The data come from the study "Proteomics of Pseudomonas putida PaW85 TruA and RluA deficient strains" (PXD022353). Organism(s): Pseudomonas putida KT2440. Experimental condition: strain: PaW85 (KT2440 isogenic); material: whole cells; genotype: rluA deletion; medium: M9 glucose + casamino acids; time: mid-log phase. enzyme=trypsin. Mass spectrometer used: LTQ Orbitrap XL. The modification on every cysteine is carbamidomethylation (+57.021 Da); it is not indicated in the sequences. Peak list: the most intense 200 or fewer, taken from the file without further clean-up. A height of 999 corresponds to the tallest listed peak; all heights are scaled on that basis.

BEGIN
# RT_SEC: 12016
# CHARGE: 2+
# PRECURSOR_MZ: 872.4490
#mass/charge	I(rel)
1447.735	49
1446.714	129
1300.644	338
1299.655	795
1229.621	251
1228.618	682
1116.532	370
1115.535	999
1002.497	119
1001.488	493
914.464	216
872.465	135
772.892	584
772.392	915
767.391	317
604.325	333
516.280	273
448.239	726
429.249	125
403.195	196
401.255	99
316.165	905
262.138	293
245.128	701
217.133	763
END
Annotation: y2 at 262.138; y4 at 448.239; y6 at 604.325; y7 at 767.391; y8 at 914.464; y9 at 1001.488; y10 at 1115.535; y11 at 1228.618; y12 at 1299.655; y13 at 1446.714; y14²⁺ at 772.392; b5 at 516.280; int(PF-CO) at 217.133; int(PF) at 245.128; int(PFA) at 316.165; int(SPFA) at 403.195; int(PFAL) at 429.249; y14²⁺ isotope at 772.892; y9 isotope at 1002.497; y10 isotope at 1116.532; y11 isotope at 1229.621
Proposed sequence: ISPFALNSFYGVSVDK
Assignment confidence: 99%
Modified residues: none | Precursor mass error: -2.6 ppm | Matched intensity: 94% | Bond coverage: 11 of 15 | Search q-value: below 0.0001 | Protein's organism: Pseudomonas putida | Observed mass: 1742.883 Da